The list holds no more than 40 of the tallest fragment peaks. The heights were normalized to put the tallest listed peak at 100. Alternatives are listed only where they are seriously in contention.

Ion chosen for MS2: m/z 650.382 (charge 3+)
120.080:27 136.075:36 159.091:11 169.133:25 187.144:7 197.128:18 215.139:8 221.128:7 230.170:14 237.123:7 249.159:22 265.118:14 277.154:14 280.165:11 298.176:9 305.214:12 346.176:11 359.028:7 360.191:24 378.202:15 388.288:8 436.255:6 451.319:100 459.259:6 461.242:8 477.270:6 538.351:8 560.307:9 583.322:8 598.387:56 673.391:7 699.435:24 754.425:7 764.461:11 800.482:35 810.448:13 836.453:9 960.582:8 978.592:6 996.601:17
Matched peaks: y(1) at 451.319; y(2) at 598.387; y(3) at 699.435; y(4) at 800.482; y(6) at 996.601; b(2) at 277.154; b(3) at 378.202; y(6)-H2O at 978.592; b(3)-H2O at 360.191; b(6)-H2O at 673.391; b(7)-H2O at 836.453; a(2) at 249.159; internal-VP-CO at 169.133; internal-TL-CO at 187.144; internal-VP at 197.128; internal-TL at 215.139; internal-YT-CO at 237.123; internal-YT at 265.118; internal-PVT-H2O at 280.165; internal-PVT at 298.176; internal-YVPV at 459.259; internal-TYVP at 461.242; internal-YTLV at 477.270; imm(F) at 120.080; imm(Y) at 136.075; cleaved tag at 305.214
Best match: LYTLVTYVPVTTFK(tmtpro)
Posterior probability: 98%
Monoisotopic mass: 1948.1246 Da
Backbone bonds with an ion: 7 of 13
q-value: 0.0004
From protein: Large ribosomal subunit protein eL31 (Rpl31, P62900)
Protein's organism: Mus musculus
Observed mass: 1948.124 Da
Order taken from the database: L1-Y2, L4-V8, P9-V10

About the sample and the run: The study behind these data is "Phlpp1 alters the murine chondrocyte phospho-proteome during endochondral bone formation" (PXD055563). Derived from Mus musculus. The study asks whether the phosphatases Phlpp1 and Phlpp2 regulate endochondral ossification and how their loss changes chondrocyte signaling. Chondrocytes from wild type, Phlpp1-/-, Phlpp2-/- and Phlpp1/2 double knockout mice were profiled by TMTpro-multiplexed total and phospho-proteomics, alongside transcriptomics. The sample was digested using trypsin. The mass spectrometer used for acquisition was Orbitrap Fusion Lumos.